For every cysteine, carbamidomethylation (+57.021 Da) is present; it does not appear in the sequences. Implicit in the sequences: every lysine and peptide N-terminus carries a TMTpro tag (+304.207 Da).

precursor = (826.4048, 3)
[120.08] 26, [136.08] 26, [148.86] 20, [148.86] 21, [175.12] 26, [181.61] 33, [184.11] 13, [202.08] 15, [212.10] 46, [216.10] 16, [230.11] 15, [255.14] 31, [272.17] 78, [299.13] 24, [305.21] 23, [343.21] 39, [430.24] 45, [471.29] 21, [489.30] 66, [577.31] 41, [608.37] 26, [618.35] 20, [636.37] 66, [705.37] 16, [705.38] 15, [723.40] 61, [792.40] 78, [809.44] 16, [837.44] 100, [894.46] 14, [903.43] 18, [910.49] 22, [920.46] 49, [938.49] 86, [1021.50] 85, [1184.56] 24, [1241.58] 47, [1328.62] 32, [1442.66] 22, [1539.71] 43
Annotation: y1 = 175.12 | y2 = 272.17 | y3 = 343.21 | y4 = 430.24 | y5 = 577.31 | y6 = 705.37 | y7 = 792.40 | y8 = 920.46 | y9 = 1021.50 | y10 = 1184.56 | y11 = 1241.58 | y12 = 1328.62 | y13 = 1442.66 | y14 = 1539.71 | b2 = 489.30 | b3 = 636.37 | b4 = 723.40 | b5 = 837.44 | b6 = 938.49 | y2-NH3 = 255.14 | y8-NH3 = 903.43 | b2-H2O = 471.29 | b3-H2O = 618.35 | b4-H2O = 705.38 | a3 = 608.37 | a5 = 809.44 | a6 = 910.49 | int. PN-CO = 184.11 | int. SN = 202.08 | int. PN = 212.10 | int. NT = 216.10 | int. TQ = 230.11 | int. PNS = 299.13 | imm F = 120.08 | imm Y = 136.08 | intact tag = 305.21
Likeliest peptide: PSFSNTPNSGYTQSQFSAPR, probability 0.99
Modified residues: only the fixed ones | Calculated monoisotopic mass: 2476.1944 Da | Error: -0.7 ppm | Matched intensity: 94% | Bonds covered: 18 of 19 | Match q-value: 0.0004 | Organism: Homo sapiens | Measured neutral mass: 2476.193 Da | Stretches of unproven order: P1-S2

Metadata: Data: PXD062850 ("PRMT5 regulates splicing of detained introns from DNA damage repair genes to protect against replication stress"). Material from Homo sapiens was analysed. The study asks why Merkel cell carcinoma cells are sensitive to PRMT5 inhibition. Cells were treated with a PRMT5 inhibitor for 4, 8 or 12 days and profiled by multiplexed TMT proteomics, alongside CRISPR screening and transcriptome analysis of detained intron splicing. Experimental condition: material: Merkel cell carcinoma cells. enzyme=trypsin. MS instrument: Orbitrap Eclipse | fragmentation: HCD.